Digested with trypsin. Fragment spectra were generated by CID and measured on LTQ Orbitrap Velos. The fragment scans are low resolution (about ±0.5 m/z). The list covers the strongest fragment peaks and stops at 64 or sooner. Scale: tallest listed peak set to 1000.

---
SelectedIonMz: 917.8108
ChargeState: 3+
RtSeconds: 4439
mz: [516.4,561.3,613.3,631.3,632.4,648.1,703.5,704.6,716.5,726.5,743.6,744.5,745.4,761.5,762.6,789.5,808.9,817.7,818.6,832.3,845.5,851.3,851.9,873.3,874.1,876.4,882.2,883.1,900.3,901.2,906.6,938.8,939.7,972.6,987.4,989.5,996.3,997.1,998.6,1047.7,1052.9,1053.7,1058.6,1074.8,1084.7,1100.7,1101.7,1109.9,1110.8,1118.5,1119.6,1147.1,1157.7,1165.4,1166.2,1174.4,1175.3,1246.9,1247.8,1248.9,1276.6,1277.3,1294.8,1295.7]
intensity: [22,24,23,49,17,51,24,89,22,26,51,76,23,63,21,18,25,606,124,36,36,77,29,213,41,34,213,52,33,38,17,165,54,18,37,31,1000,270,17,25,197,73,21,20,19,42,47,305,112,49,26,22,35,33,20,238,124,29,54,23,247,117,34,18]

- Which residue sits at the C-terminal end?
  Lysine, K.

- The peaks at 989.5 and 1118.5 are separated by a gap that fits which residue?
  The interval measures 129.0 and matches glutamate (E), residue mass 129.0.

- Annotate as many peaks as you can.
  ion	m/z
y7	703.5
y10 +QNI	1058.6
y11 +V	1157.7
y13++ +IH	704.6
y15++ +PE	817.7
y16++ +E	882.2
y17++ +L	938.8
y18++ +D	996.3
y19++ +I	1052.9
y21++ +EN	1174.4
y22++ +F	1247.8
y23++ +G	1276.6
b7	761.5
b8 +D	876.4
b9 +L	989.5
b10 +E	1118.5
y16-H2O++ or y16-NH3++	873.3
y20++ or b20++	1109.9
b7 isotope	762.6
b10 isotope	1119.6

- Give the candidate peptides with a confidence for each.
    SIGFENIDLEPEIHVQNIVASADLK (0.99)

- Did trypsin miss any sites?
  Zero.

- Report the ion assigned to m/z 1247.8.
  m/z 1247.8 is y22++: the last 22 residues (FENIDLEPEIHVQNIVASADLK), charge 2+.

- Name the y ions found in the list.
  y7, y10, y11, y13, y15, y16, y17, y18, y19, y21, y22 and y23.

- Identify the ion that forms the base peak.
  That's y18++ at m/z 996.3, in other words the last 18 residues (DLEPEIHVQNIVASADLK), charge 2+.